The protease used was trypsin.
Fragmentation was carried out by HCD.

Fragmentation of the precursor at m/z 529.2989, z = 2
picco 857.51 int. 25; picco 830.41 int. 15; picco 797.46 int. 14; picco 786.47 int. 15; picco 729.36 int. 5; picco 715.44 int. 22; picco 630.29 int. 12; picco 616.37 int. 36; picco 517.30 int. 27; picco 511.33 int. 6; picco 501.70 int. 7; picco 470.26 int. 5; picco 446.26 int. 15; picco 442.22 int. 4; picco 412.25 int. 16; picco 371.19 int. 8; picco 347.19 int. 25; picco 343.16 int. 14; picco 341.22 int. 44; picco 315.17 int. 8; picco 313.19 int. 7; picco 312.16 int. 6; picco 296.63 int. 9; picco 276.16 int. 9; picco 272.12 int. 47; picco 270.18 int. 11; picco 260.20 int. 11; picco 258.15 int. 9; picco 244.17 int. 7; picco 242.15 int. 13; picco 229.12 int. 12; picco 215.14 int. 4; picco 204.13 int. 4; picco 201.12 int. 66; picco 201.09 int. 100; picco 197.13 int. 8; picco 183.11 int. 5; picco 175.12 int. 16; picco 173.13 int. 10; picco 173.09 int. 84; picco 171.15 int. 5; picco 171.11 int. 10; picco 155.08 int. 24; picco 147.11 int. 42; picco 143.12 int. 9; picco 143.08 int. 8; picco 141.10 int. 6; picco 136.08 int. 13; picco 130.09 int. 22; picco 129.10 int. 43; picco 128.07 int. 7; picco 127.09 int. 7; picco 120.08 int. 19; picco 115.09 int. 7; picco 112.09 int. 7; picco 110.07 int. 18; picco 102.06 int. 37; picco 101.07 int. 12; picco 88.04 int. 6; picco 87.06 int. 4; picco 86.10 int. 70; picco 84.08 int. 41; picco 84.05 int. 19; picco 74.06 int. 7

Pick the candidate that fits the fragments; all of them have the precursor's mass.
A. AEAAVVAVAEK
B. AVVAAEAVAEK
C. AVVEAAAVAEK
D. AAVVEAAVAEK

Which one? A, AEAAVVAVAEK.

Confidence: confident
Fragment assignments: 84.05 (immonium E-H2O), 84.08 (immonium K-NH3), 102.06 (immonium E), 115.09 (int. AA-CO), 129.10 (y1-H2O), 130.09 (y1-NH3), 143.08 (int. AA), 143.12 (int. AV-CO), 147.11 (y1), 171.11 (int. AV), 173.09 (a2), 201.09 (b2), 242.15 (int. AAV), 258.15 (y2-H2O), 270.18 (int. AVV), 272.12 (b3), 276.16 (y2), 315.17 (a4), 341.22 (int. AAVV), 343.16 (b4), 347.19 (y3), 371.19 (int. EAAV), 446.26 (y4), 517.30 (y5), 616.37 (y6), 715.44 (y7), 786.47 (y8), 857.51 (y9)